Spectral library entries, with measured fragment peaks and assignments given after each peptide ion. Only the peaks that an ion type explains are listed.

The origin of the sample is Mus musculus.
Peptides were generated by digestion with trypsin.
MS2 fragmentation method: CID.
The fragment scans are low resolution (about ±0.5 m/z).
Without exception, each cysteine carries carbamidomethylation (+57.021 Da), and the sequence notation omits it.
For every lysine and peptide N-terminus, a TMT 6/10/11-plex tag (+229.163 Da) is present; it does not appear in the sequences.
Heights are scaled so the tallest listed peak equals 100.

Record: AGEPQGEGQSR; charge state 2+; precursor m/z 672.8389
-----
> 273.2, Intensität 4 a1
> 301.3, Intensität 9 b1
> 358.3, Intensität 7 b2
> 430.2, Intensität 5 y4-17
> 447.3, Intensität 37 y4
> 459.3, Intensität 15 a3
> 487.2, Intensität 87 b3
> 488.2, Intensität 5 b3 13C
> 616.2, Intensität 3 y6-17
> 633.2, Intensität 7 y6
> 663.9, Intensität 46 parent-18(2+)
> 712.2, Intensität 14 b5
> 769.3, Intensität 5 b6
> 840.3, Intensität 3 y8-18
> 841.3, Intensität 4 y8-17
> 858.4, Intensität 100 y8
> 870.4, Intensität 4 a7
> 898.3, Intensität 43 b7
> 899.5, Intensität 3 b7 13C
> 955.3, Intensität 4 b8
> 1044.5, Intensität 22 y10
> 1083.5, Intensität 8 b9
> 1170.4, Intensität 8 b10
-----
Confidence in the match: 99%

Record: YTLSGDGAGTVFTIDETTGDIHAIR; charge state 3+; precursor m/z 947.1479
-----
> 496.2, Intensität 45 y4
> 609.1, Intensität 49 y5
> 626.2, Intensität 29 b11(2+)
> 781.1, Intensität 70 y7
> 782.1, Intensität 33 y7 13C
> 795.2, Intensität 35 y14(2+)
> 797.7, Intensität 36 b14-18(2+)
> 866.1, Intensität 60 b6
> 882.2, Intensität 63 y8
> 883.2, Intensität 34 y8 13C
> 914.3, Intensität 32 y17-18(2+)
> 923.2, Intensität 34 b7 or y17(2+)
> 929.2, Intensität 35 b16(2+)
> 983.3, Intensität 48 y9
> 984.3, Intensität 34 y9 13C
> 994.3, Intensität 32 b8
> 1152.4, Intensität 41 b10
> 1153.4, Intensität 32 b10 13C
> 1227.3, Intensität 100 y11
> 1228.3, Intensität 88 y11 13C
> 1241.1, Intensität 86 b22(2+)
> 1251.4, Intensität 65 b11
> 1277.1, Intensität 41 b23(2+)
> 1333.3, Intensität 87 b24(2+)
> 1340.5, Intensität 30 y12
-----
Confidence in the match: 99%

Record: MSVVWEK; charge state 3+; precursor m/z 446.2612
-----
> 159.0, Intensität 6 immonium W
> 323.9, Intensität 12 b4(2+)
> 346.3, Intensität 100 y3(2+)
> 359.2, Intensität 15 y1-17
> 361.2, Intensität 24 b1
> 376.2, Intensität 50 y1
> 377.4, Intensität 8 y1 13C
> 395.9, Intensität 6 y4(2+)
> 416.8, Intensität 58 b5(2+)
> 420.2, Intensität 8 a2
> 440.2, Intensität 18 parent-18(3+)
> 472.2, Intensität 12 b6-18(2+)
> 481.3, Intensität 57 b6(2+)
> 505.2, Intensität 32 y2
> 547.1, Intensität 11 b3
> 646.2, Intensität 60 b4
> 647.2, Intensität 11 b4 13C
> 691.2, Intensität 10 y3
> 832.2, Intensität 6 b5
-----
Confidence in the match: 95%

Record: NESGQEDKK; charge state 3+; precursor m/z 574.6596
-----
> 344.3, Intensität 5 b1
> 359.2, Intensität 4 y1-17
> 367.4, Intensität 100 y2(2+)
> 376.3, Intensität 10 y1
> 424.9, Intensität 19 y3(2+)
> 473.2, Intensität 16 b2
> 495.4, Intensität 4 b7(2+)
> 553.5, Intensität 7 y5(2+)
> 560.3, Intensität 6 b3
> 568.8, Intensität 66 parent-18(3+)
> 581.9, Intensität 6 y6(2+)
> 625.3, Intensität 30 y7(2+)
> 673.9, Intensität 12 b8(2+)
> 689.8, Intensität 13 y8(2+)
> 874.3, Intensität 11 b6
> 989.6, Intensität 47 b7
-----
Confidence in the match: 99%